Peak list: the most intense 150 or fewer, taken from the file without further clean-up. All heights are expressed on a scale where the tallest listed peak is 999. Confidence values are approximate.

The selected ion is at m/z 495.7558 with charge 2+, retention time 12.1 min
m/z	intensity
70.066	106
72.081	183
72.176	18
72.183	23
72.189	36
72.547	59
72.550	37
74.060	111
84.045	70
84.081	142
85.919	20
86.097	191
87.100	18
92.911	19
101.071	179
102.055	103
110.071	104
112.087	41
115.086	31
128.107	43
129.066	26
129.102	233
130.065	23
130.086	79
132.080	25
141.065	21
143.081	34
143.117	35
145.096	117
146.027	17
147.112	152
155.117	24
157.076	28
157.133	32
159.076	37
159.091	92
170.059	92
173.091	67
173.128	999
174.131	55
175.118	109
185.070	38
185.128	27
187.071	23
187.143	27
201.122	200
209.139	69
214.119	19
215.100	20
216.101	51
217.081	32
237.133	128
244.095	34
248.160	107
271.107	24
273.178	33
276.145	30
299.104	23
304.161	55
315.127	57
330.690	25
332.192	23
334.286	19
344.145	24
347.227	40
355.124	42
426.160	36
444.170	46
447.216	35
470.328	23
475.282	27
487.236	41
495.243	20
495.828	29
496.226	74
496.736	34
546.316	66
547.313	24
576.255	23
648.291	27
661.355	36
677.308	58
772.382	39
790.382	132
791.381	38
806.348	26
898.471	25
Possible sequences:
- TVEDAGAVTK [very high]
Chemical formula: C41H71N11O17
Precursor mass error: -5.9 ppm
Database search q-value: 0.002
Observed mass: 989.497 Da
Residues whose order the peaks leave open: T1-V2, G6-A7
Matched peaks:
- y(1)+, 147.112
- y(2)+, 248.160
- y(3)+, 347.227
- y(5)+, 475.282
- y(6)+, 546.316
- y(7)+, 661.355
- y(8)+, 790.382
- b(2)+, 201.122
- y(1)-H2O+, 129.102
- y(1)-NH3+, 130.086
- y(8)-H2O+, 772.382
- a(1)+, 74.060
- a(2)+, 173.128
- parent-NH3++, 487.236
- int DAGA, 315.127
- int VED, 344.145
- V immonium, 72.081
- E-H2O immonium, 84.045
- K-NH3 immonium, 84.081
- E immonium, 102.055
- a(2)+ isotope, 174.131
- y(8)+ isotope, 791.381

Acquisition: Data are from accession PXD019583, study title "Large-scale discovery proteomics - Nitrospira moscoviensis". Source species: Nitrospira moscoviensis. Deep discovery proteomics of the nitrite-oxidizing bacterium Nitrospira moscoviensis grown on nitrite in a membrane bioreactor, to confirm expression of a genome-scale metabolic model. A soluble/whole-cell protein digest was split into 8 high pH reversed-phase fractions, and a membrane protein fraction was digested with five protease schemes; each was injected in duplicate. Experimental condition: run type: fraction series; strain: M-1; genome: NZ_CP011801.1; material: cells; medium: NOB mineral salts medium with nitrite; setting: membrane bioreactor, steady state; extract: soluble protein fraction, high pH reversed-phase fractionated; fraction: high pH fraction 1. Enzymatic digestion was performed using trypsin. Instrument | Q Exactive.